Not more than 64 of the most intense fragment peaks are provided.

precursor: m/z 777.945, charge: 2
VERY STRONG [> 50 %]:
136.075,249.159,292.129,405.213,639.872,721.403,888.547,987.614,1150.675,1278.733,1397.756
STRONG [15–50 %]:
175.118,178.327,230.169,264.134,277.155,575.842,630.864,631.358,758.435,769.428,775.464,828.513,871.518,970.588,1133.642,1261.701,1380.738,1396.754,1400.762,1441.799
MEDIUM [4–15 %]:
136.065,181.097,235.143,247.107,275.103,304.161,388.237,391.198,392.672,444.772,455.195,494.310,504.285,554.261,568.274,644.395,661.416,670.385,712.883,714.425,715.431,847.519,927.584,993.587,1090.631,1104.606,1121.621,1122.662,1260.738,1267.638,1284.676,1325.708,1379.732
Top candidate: IYQYVINK[TMT6plex]ER (confidence 99%)
Modified residues: a TMT 6/10/11-plex tag on K8
Share of listed intensity explained: 76%
Bond coverage: 9 of 9
Protein match: CTP synthase 1 (CTPS1, P17812)
Measured neutral mass: 1553.875 Da
Residues the ladder does not order: none
Assignments: 175.118 = y1 | 304.161 = y2 | 661.416 = y3 | 775.464 = y4 | 888.547 = y5 | 444.772 = y5^2 | 987.614 = y6 | 494.310 = y6^2 | 1150.675 = y7 | 575.842 = y7^2 | 1278.733 = y8 | 639.872 = y8^2 | 1441.799 = y9 | 721.403 = y9^2 | 277.155 = b2 | 405.213 = b3 | 568.274 = b4 | 644.395 = y3-NH3 | 758.435 = y4-NH3 | 871.518 = y5-NH3 | 970.588 = y6-NH3 | 1133.642 = y7-NH3 | 1261.701 = y8-NH3 | 630.864 = y8-H2O^2 | 631.358 = y8-NH3^2 | 712.883 = y9-NH3^2 | 249.159 = a2 | 769.428 = parent-NH3^2 | 264.134 = int(YQ-CO) | 292.129 = int(YQ) | 391.198 = int(QYV) | 455.195 = int(YQY) | 504.285 = int(QYVI) | 554.261 = int(YQYV) | 136.075 = Imm-Y | 230.169 = cleaved tag

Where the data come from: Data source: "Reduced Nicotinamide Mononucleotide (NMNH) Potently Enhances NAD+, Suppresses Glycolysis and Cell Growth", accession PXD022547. The sample is from Homo sapiens. Sample details: material: cultured cells. The digest was prepared with trypsin. Recorded with HCD fragmentation (instrument: Orbitrap Fusion Lumos).